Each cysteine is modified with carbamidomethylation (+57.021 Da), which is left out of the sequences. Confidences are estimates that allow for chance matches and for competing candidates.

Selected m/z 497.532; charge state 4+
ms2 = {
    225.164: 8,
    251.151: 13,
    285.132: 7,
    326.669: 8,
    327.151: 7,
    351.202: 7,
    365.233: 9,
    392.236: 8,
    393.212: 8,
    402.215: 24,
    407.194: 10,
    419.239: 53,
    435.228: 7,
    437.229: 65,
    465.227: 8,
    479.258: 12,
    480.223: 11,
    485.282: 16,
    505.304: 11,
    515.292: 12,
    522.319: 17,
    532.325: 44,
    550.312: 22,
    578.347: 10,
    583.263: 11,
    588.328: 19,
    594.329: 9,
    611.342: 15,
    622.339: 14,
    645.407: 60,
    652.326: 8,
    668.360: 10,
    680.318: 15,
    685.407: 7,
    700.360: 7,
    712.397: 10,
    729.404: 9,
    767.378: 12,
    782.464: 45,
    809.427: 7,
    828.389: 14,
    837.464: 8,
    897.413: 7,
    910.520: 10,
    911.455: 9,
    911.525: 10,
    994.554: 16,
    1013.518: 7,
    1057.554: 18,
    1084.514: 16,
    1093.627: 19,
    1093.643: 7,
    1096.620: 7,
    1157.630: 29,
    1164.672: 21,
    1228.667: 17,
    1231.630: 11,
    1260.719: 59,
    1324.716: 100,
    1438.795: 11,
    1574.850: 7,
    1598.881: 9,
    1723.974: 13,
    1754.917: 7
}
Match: IWLHIPAVM(+15.99)QHIIPFR (0.99)
PTMs: oxidation on M9 | Molecular formula: C96H147N25O19S | Monoisotopic mass: 1986.1026 Da | Matched intensity: 51% | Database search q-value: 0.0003 | Taxon: Mus musculus | Neutral mass: 1986.099 Da
Interpreted peaks:
  402.215 y3-NH3
  419.239 y3
  437.229 internal-WLH
  515.292 y4-NH3
  522.319 a4
  532.325 y4
  550.312 b4
  645.407 y5
  680.318 internal-PAVM(+15.99)QH
  782.464 y6
  910.520 y7
  911.525 y7 13C
  1057.554 y8
  1260.719 y11-CH4SO
  1324.716 y11
  1574.850 y13

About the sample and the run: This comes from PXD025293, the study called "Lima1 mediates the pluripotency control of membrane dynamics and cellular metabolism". Sample origin: Mus musculus. Conditions of this sample: treatment: proximity-dependent biotinylation of Lima1 interactors; extract: anti-biotin antibody enrichment of biotinylated peptides. The proteins were cleaved with trypsin. The data come from timsTOF Pro. The peak lists were processed by MaxQuant, which moves fragments of known charge to their 1+ m/z.